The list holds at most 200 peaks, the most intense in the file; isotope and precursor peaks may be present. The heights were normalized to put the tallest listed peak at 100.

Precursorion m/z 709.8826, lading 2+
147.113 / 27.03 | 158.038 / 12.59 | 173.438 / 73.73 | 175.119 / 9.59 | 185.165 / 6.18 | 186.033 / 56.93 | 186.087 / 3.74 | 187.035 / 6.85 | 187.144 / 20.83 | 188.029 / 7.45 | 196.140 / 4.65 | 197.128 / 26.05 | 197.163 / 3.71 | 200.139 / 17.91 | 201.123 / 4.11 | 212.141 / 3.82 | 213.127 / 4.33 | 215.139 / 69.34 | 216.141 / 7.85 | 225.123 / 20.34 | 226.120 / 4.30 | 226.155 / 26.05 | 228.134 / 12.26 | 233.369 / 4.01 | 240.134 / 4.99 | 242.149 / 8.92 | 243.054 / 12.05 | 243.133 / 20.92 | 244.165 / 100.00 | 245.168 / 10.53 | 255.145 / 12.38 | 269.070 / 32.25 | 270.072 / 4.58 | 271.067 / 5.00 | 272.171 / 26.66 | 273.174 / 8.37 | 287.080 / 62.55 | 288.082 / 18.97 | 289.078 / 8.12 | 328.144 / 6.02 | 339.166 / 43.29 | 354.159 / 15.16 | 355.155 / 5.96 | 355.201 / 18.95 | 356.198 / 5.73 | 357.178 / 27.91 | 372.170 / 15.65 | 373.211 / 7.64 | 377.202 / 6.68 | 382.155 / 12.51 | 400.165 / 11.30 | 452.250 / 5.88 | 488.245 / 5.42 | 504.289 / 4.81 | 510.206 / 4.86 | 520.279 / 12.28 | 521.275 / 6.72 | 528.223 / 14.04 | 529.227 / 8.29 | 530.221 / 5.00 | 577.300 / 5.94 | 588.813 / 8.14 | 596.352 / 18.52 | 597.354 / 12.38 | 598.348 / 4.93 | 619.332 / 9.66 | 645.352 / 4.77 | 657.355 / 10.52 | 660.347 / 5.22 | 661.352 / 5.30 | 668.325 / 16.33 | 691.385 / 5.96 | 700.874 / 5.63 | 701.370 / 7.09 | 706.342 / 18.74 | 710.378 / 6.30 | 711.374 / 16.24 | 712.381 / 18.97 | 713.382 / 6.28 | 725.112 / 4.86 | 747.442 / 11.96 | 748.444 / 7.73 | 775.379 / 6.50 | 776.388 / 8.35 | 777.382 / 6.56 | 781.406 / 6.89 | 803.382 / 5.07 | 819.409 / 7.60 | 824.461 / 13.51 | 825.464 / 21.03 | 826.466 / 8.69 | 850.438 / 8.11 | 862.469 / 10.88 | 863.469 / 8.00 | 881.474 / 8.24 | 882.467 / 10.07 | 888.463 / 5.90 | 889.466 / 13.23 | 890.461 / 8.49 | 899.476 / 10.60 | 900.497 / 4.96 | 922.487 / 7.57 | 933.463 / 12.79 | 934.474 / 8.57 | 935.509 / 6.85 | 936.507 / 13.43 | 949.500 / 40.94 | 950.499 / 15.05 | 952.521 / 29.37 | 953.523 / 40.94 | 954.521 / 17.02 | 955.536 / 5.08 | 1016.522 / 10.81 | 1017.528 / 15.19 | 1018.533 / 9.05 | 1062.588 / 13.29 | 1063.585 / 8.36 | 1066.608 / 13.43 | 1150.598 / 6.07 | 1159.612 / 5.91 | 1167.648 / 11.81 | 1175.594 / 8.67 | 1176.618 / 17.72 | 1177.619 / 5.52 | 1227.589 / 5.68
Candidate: ELNLSDKVFEPK
Probability: 0.99
Monoisotopic mass: 1417.7453 Da | Matched intensity: 35% | Bonds covered: 10 of 11 | Order not shown by the fragments: K7-V8
Peak assignments:
y1	147.113
a2	215.139
a2 iso1	216.141
b2-H2O	225.123
y2-H2O	226.155
b2	243.133
y2	244.165
y2 iso1	245.168
b3-H2O	339.166
y3-H2O	355.201
b3	357.178
y3	373.211
b4-H2O	452.250
y4	520.279
y10²⁺	588.813
y11²⁺	645.352
parent-H2O²⁺	700.874
parent-NH3²⁺	701.370
y6	747.442
y6 iso1	748.444
y7	862.469
y7 iso1	863.469
b8-H2O	881.474
b8-NH3	882.467
b8	899.476
y8	949.500
y8 iso1	950.499
y9	1062.588
y9 iso1	1063.585
y10-NH3	1159.612
b10	1175.594
y10	1176.618
y10 iso1	1177.619

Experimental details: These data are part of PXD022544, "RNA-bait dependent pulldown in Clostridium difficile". Species of origin: Clostridioides difficile 630. The protease here was trypsin. Instrument: Orbitrap Fusion; fragmentation: HCD.